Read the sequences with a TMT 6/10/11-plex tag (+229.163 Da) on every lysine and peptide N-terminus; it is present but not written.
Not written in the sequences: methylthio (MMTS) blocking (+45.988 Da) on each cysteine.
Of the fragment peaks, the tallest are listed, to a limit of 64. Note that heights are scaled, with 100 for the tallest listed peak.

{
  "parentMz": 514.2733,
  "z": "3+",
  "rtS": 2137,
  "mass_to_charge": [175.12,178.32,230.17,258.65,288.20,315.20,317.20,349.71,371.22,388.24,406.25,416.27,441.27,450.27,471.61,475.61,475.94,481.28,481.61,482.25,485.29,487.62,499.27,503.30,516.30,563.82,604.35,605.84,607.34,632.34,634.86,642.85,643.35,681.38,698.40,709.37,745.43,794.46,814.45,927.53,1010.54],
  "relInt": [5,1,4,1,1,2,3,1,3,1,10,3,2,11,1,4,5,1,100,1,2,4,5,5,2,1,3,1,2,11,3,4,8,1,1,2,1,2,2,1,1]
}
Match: SVSELS(ph)LQGRR
Match confidence: 0.99
PTMs: phosphorylation on S6; Formula: C58[13C]4H111N19[15N]O23P; Theoretical neutral mass: 1539.7973 Da; Precursor error: +0.5 ppm; Intensity explained: 76%; Backbone bonds with an ion: 9 of 10
Marked peaks:
| m/z | ion |
|---|---|
| 175.12 | y1 |
| 230.17 | tag ion |
| 258.65 | y4 2+ |
| 315.20 | y5 2+ |
| 317.20 | b1 |
| 349.71 | y6-H3PO4 2+ |
| 371.22 | y3-NH3 |
| 388.24 | y3 |
| 406.25 | y7-H3PO4 2+ |
| 416.27 | b2 |
| 481.61 | prec-H3PO4 3+ |
| 485.29 | b3-H2O |
| 499.27 | y4-NH3 |
| 503.30 | b3 |
| 516.30 | y4 |
| 563.82 | y10-H3PO4 2+ |
| 604.35 | a4 |
| 632.34 | b4 |
| 634.86 | b10-H3PO4 2+ |
| 698.40 | y6-H3PO4 |
| 745.43 | b5 |
| 814.45 | b6-H3PO4 |
| 927.53 | b7-H3PO4 |

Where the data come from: The sample material stems from Mus musculus. The protease here was trypsin. Analysis was carried out on Orbitrap Fusion Lumos.